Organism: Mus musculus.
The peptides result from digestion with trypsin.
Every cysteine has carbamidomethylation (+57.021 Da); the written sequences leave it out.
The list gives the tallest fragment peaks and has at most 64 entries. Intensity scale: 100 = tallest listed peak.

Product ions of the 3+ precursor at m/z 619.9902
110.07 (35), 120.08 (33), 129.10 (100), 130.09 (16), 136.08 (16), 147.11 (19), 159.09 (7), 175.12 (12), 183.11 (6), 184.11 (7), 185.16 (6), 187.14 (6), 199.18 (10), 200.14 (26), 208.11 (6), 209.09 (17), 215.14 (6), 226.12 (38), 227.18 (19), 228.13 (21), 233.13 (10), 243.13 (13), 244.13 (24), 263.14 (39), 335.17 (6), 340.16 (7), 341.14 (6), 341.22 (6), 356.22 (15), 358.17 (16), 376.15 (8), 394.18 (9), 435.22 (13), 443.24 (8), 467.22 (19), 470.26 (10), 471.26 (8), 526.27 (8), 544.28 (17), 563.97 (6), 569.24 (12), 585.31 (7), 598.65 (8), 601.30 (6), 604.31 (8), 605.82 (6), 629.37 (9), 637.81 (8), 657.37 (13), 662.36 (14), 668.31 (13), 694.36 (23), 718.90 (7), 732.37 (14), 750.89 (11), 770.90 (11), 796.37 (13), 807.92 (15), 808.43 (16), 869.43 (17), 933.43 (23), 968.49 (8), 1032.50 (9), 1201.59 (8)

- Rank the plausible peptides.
  DKNIIELVHQVSM(ox)GMK, probability 0.90 or DKNIIELVHQVSMGM(ox)K, probability 0.05
The fragments leave the site open.

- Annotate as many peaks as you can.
  110.07 is immonium H, 129.10 is y1-H2O, 130.09 is y1-NH3, 147.11 is y1, 226.12 is b2-H2O, 244.13 is b2, 335.17 is y3, 340.16 is b3-H2O, 341.14 is b3-NH3, 341.22 is internal NII, 356.22 is internal IIE, 358.17 is b3, 435.22 is y8-CH4SO^2, 467.22 is y8^2, 470.26 is internal NIIE, 471.26 is b4, 569.24 is y5, 598.65 is parent-CH4SO^3, 604.31 is y6-CH4SO, 605.82 is y11-CH4SO^2, 637.81 is y11^2, 662.36 is y12-CH4SO^2, 668.31 is y6, 694.36 is y12^2, 718.90 is y13-CH4SO^2, 732.37 is y7-CH4SO, 750.89 is y13^2, 796.37 is y7, 807.92 is y14^2, 808.43 is y14^2 13C, 869.43 is y8-CH4SO, 933.43 is y8, 968.49 is y9-CH4SO, 1032.50 is y9

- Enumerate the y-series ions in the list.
  y1, y3, y5, y6, y7, y8, y9, y11, y12, y13 and y14.

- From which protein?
  Tyrosine-protein kinase SYK (Syk, P48025), residues 462 to 477.

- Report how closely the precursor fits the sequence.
  Compared with the calculated m/z (619.9902), the error amounts to 0.0 ppm.